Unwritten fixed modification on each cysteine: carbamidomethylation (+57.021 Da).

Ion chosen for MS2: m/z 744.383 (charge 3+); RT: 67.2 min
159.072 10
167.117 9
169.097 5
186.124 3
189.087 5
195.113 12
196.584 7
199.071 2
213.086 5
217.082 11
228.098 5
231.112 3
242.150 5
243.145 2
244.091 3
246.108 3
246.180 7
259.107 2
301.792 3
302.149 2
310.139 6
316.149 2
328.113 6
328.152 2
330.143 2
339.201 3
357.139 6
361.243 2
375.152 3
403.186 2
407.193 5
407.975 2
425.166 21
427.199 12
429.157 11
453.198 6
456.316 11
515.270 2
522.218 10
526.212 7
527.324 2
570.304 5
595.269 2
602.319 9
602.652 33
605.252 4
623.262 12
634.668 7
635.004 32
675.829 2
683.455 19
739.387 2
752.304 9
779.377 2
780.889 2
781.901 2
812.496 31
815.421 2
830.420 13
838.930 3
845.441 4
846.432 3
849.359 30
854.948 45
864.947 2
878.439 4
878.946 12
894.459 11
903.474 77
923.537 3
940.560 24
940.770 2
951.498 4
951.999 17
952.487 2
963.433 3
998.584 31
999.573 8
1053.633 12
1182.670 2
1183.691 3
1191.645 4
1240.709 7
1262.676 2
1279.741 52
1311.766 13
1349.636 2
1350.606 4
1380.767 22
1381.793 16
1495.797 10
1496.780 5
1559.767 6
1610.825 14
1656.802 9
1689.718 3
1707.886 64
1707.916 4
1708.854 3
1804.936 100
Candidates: {"[-17.0265]-QFAPPPDDTPELQEARPIVK": "firm"}
Modifications: cyclisation to pyroglutamate on the N-terminus; Calculated mass: 2230.1270 Da; Bond coverage: 15 of 19; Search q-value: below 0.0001; Protein: Vacuolar protein sorting-associated protein 17 (SMACR_07366, A0A8S8ZS11); Location: 317-336; Measured neutral mass: 2230.127 Da; Residues whose order the peaks leave open: Q1-F2, A15-R16, P17-I18, V19-K20
Fragment matches: 1804.936 [y16]; 1707.886 [y15]; 1279.741 [y11]; 812.496 [y7]; 940.560 [y8]; 1380.767 [y12]; 425.166 [internal-PPDD]; 683.455 [y6]; 1610.825 [y14]; 1053.633 [y9]; 427.199 [b4]; 623.262 [internal-PPPDDT]; 894.459 [y16-NH3^2]; 456.316 [y4]; 429.157 [internal-PDDT]; 522.218 [internal-PPPDD]; 1495.797 [y13]; 246.180 [y2]; 634.668 [y17^3]; 526.212 [internal-PPDDT]; 328.113 [internal-PDD]; 310.139 [internal-PPD]; 407.193 [internal-PPPD]; 951.498 [y17^2]; 845.441 [y15-H2O^2]; 231.112 [a2]; 923.537 [y8-NH3]; 330.143 [b3]; 527.324 [y9^2]; 1182.670 [y10]; 259.107 [b2]; 302.149 [a3]; 328.152 [internal-TPE]

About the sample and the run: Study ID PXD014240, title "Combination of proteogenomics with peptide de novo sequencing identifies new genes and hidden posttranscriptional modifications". Material from Sordaria macrospora was analysed. Sample details: strain: R19027 (wild type); genotype: wild type; genome: PRJNA391581; material: mycelium; time: 7 days; medium: BMM liquid medium; method: trypsin digestion, pH 8. Digested with trypsin.